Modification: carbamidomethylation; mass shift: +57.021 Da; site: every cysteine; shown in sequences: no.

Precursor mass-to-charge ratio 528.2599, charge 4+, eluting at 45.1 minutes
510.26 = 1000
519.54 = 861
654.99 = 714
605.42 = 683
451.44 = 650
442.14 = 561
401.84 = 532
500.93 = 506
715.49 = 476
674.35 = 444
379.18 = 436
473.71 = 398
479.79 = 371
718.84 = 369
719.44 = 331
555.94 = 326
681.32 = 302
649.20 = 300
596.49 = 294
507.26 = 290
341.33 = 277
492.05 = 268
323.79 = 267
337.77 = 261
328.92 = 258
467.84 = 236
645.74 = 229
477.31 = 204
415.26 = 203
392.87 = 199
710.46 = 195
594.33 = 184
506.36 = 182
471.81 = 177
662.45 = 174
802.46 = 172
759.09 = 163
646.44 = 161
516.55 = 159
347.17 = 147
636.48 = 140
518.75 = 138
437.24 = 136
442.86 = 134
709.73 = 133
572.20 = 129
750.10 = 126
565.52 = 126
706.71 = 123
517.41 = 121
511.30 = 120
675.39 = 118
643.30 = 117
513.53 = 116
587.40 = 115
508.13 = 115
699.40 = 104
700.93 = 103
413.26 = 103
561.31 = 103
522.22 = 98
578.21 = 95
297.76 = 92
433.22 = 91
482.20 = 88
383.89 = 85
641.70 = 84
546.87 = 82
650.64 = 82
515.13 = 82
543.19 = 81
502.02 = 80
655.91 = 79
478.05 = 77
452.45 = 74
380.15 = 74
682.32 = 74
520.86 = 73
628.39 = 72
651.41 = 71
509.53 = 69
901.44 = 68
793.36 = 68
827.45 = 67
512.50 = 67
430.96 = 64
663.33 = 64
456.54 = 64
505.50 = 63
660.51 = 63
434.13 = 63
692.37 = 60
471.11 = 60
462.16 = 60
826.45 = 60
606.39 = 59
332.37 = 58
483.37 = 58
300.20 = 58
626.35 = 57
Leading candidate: TRDSTIQVVENGESSQGRF
Probability correct: 99%
Modifications: none; Chemical formula: C86H140N28O34; Explained intensity: 37%; Bond coverage: 10 of 18; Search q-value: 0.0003; Organism: Homo sapiens; Measured neutral mass: 2109.010 Da; Cleavage: one end was not made by the enzyme
Peaks accounted for:
mz,ion
337.77,b6 2+
379.18,y3
380.15,y3 isotope
401.84,b7 2+
451.44,b8 2+
500.93,b9 2+
507.26,y4
508.13,y4 isotope
555.94,y10 2+
561.31,b5
565.52,b10 2+
594.33,y5
605.42,y11 2+
654.99,y12 2+
674.35,b6
675.39,b6 isotope
681.32,y6
682.32,y6 isotope
715.49,b13 2+
718.84,y13 2+
759.09,b14 2+
802.46,b7 or b15 2+
901.44,b8

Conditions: Taxon: Homo sapiens. Recorded for this sample: method: Orbitrap Fusion Lumos, chymotrypsin digest, CID. Digestion: chymotrypsin. Precursors were fragmented using CID. The fragment scans are low resolution (about ±0.5 m/z).